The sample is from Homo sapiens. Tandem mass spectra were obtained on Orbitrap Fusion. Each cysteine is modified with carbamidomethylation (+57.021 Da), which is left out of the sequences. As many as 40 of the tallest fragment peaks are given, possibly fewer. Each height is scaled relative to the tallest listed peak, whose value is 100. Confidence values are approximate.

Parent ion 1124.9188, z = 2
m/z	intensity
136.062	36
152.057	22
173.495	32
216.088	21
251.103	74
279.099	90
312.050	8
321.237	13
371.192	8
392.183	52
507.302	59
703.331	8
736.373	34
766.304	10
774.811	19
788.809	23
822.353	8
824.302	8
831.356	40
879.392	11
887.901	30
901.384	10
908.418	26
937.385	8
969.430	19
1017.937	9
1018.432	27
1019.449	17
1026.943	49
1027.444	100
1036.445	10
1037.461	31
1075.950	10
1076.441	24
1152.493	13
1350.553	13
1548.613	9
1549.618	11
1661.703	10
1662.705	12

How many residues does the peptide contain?
18 residues in total.

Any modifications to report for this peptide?
Yes, the peptide carries phosphorylation on S5, phosphorylation on S7, a heavy SILAC label on R17 and a heavy SILAC label on K18.

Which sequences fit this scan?
DYLLS[Phospho]ES[Phospho]EDEGDNDGER[Label:13C(6)15N(4)]K[Label:13C(6)15N(2)]
Reliability: very strong, 99%

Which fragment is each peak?
a2 251.103
b2 279.099
y2 321.237
b3 392.183
y4 507.302
b6-H3PO4 703.331
y6 736.373
y8 908.418
y9-H2O 1019.449
y9 1037.461
y10 1152.493
y12-H3PO4 1350.553